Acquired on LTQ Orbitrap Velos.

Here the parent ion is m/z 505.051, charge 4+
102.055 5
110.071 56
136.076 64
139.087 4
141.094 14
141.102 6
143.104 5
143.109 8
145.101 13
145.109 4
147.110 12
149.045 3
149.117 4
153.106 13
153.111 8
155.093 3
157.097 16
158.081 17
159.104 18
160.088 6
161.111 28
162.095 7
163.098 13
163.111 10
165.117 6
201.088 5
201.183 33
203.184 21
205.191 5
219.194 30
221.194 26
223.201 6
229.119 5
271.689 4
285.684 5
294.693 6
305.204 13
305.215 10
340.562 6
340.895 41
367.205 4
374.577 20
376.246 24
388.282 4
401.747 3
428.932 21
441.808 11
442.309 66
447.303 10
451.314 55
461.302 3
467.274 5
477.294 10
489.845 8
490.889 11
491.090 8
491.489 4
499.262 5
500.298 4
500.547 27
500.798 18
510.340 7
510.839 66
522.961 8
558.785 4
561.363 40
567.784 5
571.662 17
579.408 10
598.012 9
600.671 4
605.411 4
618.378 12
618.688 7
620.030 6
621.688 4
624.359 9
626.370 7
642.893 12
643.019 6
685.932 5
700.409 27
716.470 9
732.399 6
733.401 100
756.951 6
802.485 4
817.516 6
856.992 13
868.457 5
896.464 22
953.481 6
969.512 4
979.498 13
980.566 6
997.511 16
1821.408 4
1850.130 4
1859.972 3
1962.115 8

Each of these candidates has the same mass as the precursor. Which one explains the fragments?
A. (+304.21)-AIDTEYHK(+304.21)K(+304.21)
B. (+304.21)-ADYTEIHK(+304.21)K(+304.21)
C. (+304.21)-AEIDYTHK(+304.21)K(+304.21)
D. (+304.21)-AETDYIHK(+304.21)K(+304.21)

The answer is (+304.21)-AEIDYTHK(+304.21)K(+304.21), option C.

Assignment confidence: 0.99
Peak annotations: 451.31 [y1] | 442.31 [y2 2+] | 510.84 [y3 2+] | 340.90 [y3 3+] | 561.36 [y4 2+] | 374.58 [y4 3+] | 642.89 [y5 2+] | 428.93 [y5 3+] | 700.41 [y6 2+] | 467.27 [y6 3+] | 756.95 [y7 2+] | 376.25 [b1] | 618.38 [b3] | 733.40 [b4] | 896.46 [b5] | 997.51 [b6] | 567.78 [b7 2+] | 522.96 [b8 3+] | 979.50 [b6-H2O] | 558.79 [b7-H2O 2+] | 477.29 [a2] | 868.46 [a5] | 969.51 [a6] | 500.55 [precursor-H2O 4+] | 500.80 [precursor-NH3 4+] | 229.12 [internal ID] | 102.06 [Imm-E] | 110.07 [Imm-H] | 136.08 [Imm-Y] | 305.22 [whole tag]